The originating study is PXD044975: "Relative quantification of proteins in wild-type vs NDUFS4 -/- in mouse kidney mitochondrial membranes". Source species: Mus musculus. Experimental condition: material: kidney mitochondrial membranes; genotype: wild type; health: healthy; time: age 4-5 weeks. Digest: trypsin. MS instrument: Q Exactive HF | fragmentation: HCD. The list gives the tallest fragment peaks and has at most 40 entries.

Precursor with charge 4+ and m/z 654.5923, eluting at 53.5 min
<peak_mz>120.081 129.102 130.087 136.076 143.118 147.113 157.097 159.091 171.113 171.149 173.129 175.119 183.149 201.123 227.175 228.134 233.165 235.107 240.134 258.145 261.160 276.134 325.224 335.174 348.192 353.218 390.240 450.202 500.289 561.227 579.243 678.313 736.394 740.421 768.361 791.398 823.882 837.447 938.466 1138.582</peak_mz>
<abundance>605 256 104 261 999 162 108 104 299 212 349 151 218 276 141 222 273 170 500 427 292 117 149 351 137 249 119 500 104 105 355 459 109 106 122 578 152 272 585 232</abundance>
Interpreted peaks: nothing assigned
Candidate: none found